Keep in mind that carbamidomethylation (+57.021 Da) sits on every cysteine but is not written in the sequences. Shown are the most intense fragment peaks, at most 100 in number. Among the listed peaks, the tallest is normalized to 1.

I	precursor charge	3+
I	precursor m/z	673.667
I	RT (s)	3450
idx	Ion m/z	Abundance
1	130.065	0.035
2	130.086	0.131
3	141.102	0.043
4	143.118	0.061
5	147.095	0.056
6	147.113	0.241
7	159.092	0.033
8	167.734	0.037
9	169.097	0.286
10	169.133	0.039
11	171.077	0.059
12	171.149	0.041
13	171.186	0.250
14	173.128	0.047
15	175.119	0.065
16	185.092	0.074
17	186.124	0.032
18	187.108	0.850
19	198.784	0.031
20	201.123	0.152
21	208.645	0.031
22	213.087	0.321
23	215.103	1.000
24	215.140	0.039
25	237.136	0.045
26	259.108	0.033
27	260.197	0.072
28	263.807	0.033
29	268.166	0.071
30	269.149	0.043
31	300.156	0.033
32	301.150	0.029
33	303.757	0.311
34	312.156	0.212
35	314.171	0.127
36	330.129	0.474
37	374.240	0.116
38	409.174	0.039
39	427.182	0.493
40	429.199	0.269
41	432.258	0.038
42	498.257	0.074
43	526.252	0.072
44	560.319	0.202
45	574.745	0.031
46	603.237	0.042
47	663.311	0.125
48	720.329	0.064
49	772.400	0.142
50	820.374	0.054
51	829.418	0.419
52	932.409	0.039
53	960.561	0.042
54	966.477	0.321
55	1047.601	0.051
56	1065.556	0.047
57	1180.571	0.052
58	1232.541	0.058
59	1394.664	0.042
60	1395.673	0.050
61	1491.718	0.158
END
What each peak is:
- y1 +K, 147.113
- y2 +L, 260.197
- y3 +N, 374.240
- y4 +W, 560.319
- y6 +PD, 772.400
- y7 +G, 829.418
- y8 +H, 966.477
- y9 +V, 1065.556
- y10 +D, 1180.571
- y12 +DV, 1394.664
- y13 +P, 1491.718
- b2 +VD, 215.103
- b3 +V, 314.171
- b4 +D, 429.199
- y1-NH3, 130.086
- a2, 187.108
- internal-PD-CO, 185.092
- internal-PD, 213.087
- internal-VH, 237.136
- internal-DVP, 312.156
- internal-DVD, 330.129
- internal-DVPD, 427.182
- internal-PDVDV, 526.252
- internal-PDVDVH, 663.311
- imm. W, 159.092
- y12 iso1, 1395.673
Interpretation: VDVDVPDVDVHGPDWNLK
Posterior probability: 99%
PTMs: none; Monoisotopic mass: 2017.9745 Da; Intensity explained: 72%; Cleavages seen: 14 of 17; Protein: AHNAK nucleoprotein (AHNAK, A0A3Q2HJF2); Measured neutral mass: 2017.979 Da

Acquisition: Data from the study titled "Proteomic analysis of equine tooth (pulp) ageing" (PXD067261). Taxon: Equus caballus. Sample conditions: material: dental pulp of cheek tooth; extract: guanidine hydrochloride extract. Peptides were produced with trypsin as the protease. Mass spectrometer: Q Exactive HF.